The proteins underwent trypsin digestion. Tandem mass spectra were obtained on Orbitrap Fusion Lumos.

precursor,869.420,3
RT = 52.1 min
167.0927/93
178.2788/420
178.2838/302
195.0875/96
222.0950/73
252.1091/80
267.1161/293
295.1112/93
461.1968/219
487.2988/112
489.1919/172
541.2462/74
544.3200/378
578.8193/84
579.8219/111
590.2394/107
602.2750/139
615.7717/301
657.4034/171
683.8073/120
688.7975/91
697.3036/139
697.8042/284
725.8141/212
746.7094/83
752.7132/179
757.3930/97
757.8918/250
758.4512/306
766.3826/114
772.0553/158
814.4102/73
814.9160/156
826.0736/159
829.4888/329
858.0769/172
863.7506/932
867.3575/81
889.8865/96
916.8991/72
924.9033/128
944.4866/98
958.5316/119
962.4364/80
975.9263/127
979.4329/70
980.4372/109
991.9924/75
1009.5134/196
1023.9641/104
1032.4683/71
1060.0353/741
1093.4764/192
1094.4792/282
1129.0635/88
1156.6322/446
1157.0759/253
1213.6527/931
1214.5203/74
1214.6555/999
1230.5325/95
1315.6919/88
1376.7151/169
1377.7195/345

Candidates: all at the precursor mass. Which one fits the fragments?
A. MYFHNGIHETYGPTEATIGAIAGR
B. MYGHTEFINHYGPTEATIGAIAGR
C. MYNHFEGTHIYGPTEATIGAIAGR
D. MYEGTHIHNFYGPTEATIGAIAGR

B, which is MYGHTEFINHYGPTEATIGAIAGR. A count of matched b and y ions gives 16 for A, 23 for B, 16 for C and 17 for D.

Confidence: confident, 99%
Identified fragments: 167.0927 internal GH-CO; 195.0875 internal GH; 252.1091 internal NH; 267.1161 a2+; 295.1112 b2+; 461.1968 a4+; 487.2988 y5+; 489.1919 b4+; 544.3200 y6+; 578.8193 y12++; 590.2394 b5+; 615.7717 b10++; 657.4034 y7+; 697.3036 b11++; 725.8141 b12++; 757.3930 y15++; 758.4512 y8+; 814.4102 y16++; 829.4888 y9+; 863.7506 precursor-NH3+++; 924.9033 b16++; 944.4866 y18++; 958.5316 y10+; 979.4329 b8+; 1093.4764 b9+; 1156.6322 y12+; 1213.6527 y13+; 1214.6555 y13+ isotope; 1230.5325 b10+; 1376.7151 y14+